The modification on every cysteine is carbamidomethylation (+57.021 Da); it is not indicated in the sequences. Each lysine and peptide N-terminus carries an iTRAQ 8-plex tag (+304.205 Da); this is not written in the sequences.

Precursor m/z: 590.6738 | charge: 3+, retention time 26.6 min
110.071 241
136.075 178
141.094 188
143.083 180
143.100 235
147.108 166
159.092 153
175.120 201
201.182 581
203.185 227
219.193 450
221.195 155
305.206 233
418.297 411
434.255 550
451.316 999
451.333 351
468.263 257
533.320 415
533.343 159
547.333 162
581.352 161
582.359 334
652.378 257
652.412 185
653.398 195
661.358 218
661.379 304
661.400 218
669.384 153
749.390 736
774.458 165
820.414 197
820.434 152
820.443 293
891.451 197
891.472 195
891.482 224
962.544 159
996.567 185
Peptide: LDQLSGSLAIGHVR
Probability correct: 99%
Alternative assignments: none close
Monoisotopic mass: 1769.0102 Da
Explained intensity: 24%
Backbone bonds with an ion: 8 of 13
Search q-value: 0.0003
Residues the ladder does not order: S5-L8, G11-V13
Identified fragments: y1 = 175.120, y4 = 468.263, y5 = 581.352, y6 = 652.378, y10 = 996.567, b1 = 418.297, b2 = 533.320, b3 = 661.379, b4 = 774.458, imm. H = 110.071
Probably co-isolated: ELSDAAAAALSENGSSMK/4 at m/z 590.81, with y1 = 451.316, b2 = 547.333, y2 = 582.359, y3 = 669.384, b4 = 749.390, b5 = 820.434, b6 = 891.472

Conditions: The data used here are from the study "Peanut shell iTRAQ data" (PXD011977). The sample is from Arachis hypogaea. Proteomic identification and quantitation of peanut shells under different treatment conditions. Samples were iTRAQ-labelled, pooled into two multiplexed sets, and each set was separated into high-pH reversed-phase fractions analysed by LC-MS/MS. Experimental condition: run type: fraction series; material: shell; extract: high-pH reversed-phase peptide fraction; itraq channels: mixed treatment conditions. The proteins underwent trypsin digestion. Recorded on TripleTOF 5600.